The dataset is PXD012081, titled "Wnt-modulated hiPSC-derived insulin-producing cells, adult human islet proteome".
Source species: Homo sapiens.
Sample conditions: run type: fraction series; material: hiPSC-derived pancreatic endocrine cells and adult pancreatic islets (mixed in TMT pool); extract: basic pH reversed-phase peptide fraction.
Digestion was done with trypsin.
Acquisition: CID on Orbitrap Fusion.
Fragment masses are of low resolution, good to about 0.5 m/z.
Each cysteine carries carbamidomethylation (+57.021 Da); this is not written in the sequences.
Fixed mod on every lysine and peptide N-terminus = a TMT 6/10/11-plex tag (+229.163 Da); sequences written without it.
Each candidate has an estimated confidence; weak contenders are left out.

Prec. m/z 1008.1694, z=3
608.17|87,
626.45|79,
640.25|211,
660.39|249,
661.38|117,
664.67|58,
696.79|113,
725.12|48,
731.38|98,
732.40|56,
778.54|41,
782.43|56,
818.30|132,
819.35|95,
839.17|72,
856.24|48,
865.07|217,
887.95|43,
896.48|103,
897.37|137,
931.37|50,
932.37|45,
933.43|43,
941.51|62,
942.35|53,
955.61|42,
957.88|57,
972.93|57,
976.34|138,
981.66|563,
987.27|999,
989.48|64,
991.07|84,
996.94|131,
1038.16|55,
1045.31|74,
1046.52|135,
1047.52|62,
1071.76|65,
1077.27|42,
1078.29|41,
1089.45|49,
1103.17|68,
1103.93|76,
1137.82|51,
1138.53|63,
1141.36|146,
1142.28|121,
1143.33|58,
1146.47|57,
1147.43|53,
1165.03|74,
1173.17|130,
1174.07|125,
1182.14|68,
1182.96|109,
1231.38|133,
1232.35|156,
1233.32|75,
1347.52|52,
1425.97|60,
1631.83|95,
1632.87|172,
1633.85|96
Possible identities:
* TM(ox)SIVSYNHLGNNDGENLSAPLQFR (confidence 0.99)
Chemical formula: C127[13C]4H205N36[15N]O43S
Calculated monoisotopic mass: 3021.4817 Da
Precursor mass error: +1.5 ppm
Backbone bonds with an ion: 8 of 24
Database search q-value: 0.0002
Protein match: Inositol-3-phosphate synthase 1 (ISYNA1, Q9NPH2)
Location: 326-350
Protein's organism: Homo sapiens
Residues whose order the peaks leave open: T1-N8, G11-D14, G15-N17, P21-R25
Ion assignments: {"y5": 660.39, "b9++": 640.25, "b8": 1141.36, "b17++": 1046.52, "y11": 1231.38, "y7": 818.30, "y21++ or b20-H2O++": 1173.17, "b8 iso1": 1142.28, "y5 iso1": 661.38, "b10++": 696.79, "b14++": 896.48, "y6": 731.38, "y15": 1631.83, "b20++": 1182.14, "b18++": 1103.17, "y17++": 941.51, "b19++": 1146.47, "y6 iso1": 732.40, "y8": 931.37}